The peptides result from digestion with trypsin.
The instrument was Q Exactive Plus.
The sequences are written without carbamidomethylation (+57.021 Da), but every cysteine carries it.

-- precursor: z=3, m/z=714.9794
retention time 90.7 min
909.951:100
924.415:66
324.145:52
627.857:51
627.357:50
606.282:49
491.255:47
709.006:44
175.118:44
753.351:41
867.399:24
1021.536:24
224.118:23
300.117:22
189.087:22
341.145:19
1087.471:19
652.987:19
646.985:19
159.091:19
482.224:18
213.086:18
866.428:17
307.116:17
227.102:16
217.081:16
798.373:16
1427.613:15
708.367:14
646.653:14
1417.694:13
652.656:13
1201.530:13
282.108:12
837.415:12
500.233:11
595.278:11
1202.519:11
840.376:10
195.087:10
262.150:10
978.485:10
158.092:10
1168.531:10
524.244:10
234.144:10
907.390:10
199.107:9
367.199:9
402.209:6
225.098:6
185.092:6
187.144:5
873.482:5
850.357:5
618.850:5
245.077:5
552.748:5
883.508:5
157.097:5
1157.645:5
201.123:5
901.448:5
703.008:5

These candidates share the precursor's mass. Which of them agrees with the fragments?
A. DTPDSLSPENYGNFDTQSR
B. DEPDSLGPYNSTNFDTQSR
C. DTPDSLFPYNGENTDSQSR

The answer is A. In terms of matched b and y ions, the counts are 11 for A, 7 for B and 3 for C.

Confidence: 0.99
Explained peaks:
* 158.092 = y1-17
* 175.118 = y1
* 189.087 = a2
* 217.081 = b2
* 262.150 = y2
* 282.108 = internal PDS-18
* 300.117 = internal PDS
* 341.145 = internal PEN
* 491.255 = y4
* 500.233 = internal PDSLS
* 606.282 = y5
* 753.351 = y6
* 867.399 = y7
* 907.390 = y8-17
* 924.415 = y8
* 1087.471 = y9
* 1201.530 = y10
* 1427.613 = y12